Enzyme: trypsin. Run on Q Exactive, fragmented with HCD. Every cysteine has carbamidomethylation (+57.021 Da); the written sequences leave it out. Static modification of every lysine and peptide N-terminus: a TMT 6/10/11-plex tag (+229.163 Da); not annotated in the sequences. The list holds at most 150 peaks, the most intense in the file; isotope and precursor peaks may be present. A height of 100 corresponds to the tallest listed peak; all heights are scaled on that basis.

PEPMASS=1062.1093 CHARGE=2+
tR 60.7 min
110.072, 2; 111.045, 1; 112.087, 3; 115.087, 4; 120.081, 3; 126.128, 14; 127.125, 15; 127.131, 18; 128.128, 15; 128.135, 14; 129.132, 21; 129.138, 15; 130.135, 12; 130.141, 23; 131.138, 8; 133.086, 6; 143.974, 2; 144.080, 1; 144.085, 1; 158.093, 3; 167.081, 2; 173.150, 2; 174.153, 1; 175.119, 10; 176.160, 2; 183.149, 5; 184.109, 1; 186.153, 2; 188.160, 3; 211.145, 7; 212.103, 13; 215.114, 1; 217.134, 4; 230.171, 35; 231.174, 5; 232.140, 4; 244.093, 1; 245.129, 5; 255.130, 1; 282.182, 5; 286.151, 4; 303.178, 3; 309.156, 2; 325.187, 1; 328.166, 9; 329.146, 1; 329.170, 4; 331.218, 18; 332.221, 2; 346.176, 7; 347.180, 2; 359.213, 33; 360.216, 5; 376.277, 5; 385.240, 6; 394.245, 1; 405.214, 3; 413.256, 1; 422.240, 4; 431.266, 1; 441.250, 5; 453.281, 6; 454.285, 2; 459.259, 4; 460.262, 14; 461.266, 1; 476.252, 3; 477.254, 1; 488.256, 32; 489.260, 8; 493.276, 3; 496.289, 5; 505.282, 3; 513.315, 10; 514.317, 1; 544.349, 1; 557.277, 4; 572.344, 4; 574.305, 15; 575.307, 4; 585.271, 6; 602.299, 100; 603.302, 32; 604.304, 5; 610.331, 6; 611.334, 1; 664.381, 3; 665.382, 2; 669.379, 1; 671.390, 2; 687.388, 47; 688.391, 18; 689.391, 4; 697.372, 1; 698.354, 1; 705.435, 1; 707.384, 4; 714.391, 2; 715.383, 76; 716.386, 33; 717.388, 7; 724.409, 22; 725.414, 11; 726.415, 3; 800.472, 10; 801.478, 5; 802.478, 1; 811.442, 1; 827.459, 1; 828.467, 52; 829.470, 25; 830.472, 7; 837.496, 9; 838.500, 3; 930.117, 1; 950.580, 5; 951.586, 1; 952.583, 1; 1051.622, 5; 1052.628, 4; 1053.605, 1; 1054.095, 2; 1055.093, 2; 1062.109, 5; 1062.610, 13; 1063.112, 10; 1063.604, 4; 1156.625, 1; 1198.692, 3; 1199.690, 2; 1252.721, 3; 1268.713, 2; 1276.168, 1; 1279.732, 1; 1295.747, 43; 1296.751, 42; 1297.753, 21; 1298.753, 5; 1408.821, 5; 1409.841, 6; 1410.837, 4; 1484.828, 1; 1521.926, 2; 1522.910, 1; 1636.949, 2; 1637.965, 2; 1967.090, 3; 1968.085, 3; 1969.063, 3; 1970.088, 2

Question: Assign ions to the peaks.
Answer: y(1) 175.12, y(2) 232.14, y(3) 303.18, y(5) 513.32, y(7) 724.41, y(8) 837.50, y(9) 950.58, y(10) 1051.62, y(11) 1198.69, y(12) 1295.75, y(13) 1408.82, y(14) 1521.93, b(1) 359.21, b(2) 488.26, b(3) 602.30, b(4) 715.38, b(5) 828.47, y(1)-NH3 158.09, y(2)-NH3 215.11, y(3)-NH3 286.15, y(5)-NH3 496.29, y(6)-NH3 610.33, y(7)-NH3 707.38, b(3)-NH3 585.27, b(4)-H2O 697.37, b(4)-NH3 698.35, b(5)-NH3 811.44, b(9)-H2O 1268.71, a(1) 331.22, a(2) 460.26, a(3) 574.31, a(4) 687.39, a(5) 800.47, precursor 2+ 1062.11, internal LP-CO 183.15, internal PN-CO 184.11, internal LP 211.15, internal PN 212.10, internal PF-CO 217.13, internal EN 244.09, internal PF 245.13, internal PLA 282.18, internal PNP 309.16, internal IPN 325.19, internal PFT-H2O 328.17, internal PFT 346.18, internal IPNP 422.24, internal LPFT 459.26, internal PNPLA 493.28, internal PFTII 572.34, imm. R-NH3 112.09, imm. F 120.08, tag ion 230.17, tag reporter 126.13, tag reporter 127.13, tag reporter 127.13, tag reporter 128.13, tag reporter 128.14, tag reporter 129.13, tag reporter 129.14, tag reporter 130.14, tag reporter 130.14, tag reporter 131.14, tag ion iso1 231.17, internal PFT-H2O iso1 329.17, a(1) iso1 332.22, internal PFT iso1 347.18, b(1) iso1 360.22, a(2) iso1 461.27, b(2) iso1 489.26, y(5) iso1 514.32, a(3) iso1 575.31, b(3) iso1 603.30, b(3) iso2 604.30, y(6)-NH3 iso1 611.33, a(4) iso1 688.39, a(4) iso2 689.39, b(4) iso1 716.39, b(4) iso2 717.39, y(7) iso1 725.41, y(7) iso2 726.42, a(5) iso1 801.48, a(5) iso2 802.48, b(5) iso1 829.47, b(5) iso2 830.47, y(8) iso1 838.50, y(9) iso1 951.59, y(9) iso2 952.58, y(10) iso1 1052.63, y(11) iso1 1199.69, y(12) iso1 1296.75, y(12) iso2 1297.75, y(12) iso3 1298.75

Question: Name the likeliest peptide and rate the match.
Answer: EENLLPFTIIPNPLAGR [confident, 99%]